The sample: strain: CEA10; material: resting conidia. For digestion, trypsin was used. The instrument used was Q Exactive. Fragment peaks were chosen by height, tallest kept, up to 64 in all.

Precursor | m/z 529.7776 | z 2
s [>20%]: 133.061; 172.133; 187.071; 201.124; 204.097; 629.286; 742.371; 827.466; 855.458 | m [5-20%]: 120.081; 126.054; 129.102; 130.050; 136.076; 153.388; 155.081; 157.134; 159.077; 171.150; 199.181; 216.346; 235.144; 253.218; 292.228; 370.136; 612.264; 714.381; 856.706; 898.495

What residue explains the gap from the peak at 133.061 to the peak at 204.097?
Gap: 71.036 | Match: alanine (A) | Residue mass: 71.037

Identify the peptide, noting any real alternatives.
DDRIEIIAN (prob. 0.99)

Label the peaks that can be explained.
133.061 y_1
187.071 y_2-NH3
204.097 y_2
370.136 b_3-NH3
612.264 b_5-NH3
629.286 b_5
714.381 a_6
742.371 b_6
827.466 a_7
855.458 b_7

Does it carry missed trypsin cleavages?
After R3; 1 in total.

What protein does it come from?
Heat shock 70 kDa protein (HSP70, P40918, Davidiella tassiana), residues 21 to 29; the same sequence is also encoded elsewhere (other genes: 5).